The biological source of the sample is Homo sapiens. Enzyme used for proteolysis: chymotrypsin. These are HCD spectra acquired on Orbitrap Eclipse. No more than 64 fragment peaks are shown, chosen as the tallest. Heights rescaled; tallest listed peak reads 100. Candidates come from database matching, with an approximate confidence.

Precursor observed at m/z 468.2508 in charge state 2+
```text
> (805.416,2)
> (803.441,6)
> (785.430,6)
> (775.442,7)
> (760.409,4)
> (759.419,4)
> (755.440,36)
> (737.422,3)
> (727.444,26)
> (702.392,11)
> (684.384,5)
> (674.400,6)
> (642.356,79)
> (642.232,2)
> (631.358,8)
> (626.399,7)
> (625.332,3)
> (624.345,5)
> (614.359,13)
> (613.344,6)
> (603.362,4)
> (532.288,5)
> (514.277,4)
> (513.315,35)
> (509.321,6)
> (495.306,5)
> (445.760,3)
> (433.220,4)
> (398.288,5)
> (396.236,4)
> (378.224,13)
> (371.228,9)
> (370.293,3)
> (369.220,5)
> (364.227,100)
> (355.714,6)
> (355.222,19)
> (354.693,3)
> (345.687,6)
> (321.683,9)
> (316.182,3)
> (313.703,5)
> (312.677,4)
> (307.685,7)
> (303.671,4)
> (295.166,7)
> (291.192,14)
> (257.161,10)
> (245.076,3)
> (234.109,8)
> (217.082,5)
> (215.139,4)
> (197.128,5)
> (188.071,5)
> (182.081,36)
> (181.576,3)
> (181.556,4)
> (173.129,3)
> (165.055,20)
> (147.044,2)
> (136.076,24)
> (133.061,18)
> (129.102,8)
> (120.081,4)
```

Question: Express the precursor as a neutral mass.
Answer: In daltons, 934.487, from (m/z − 1.00728) × 2.

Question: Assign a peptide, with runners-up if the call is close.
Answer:
1) EFRVVATN (99%)

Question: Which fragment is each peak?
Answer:
- 133.06: y1
- 234.11: y2
- 433.22: b3
- 532.29: b4
- 631.36: b5
- 316.18: b5++
- 702.39: b6
- 803.44: b7
- 217.08: y2-NH3
- 642.36: y6-NH3
- 321.68: y6-NH3++
- 514.28: b4-H2O
- 613.34: b5-H2O
- 684.38: b6-H2O
- 785.43: b7-H2O
- 603.36: a5
- 674.40: a6
- 775.44: a7
- 371.23: internal-VVAT
- 120.08: imm. F

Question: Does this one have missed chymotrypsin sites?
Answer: 1 in total, after F2.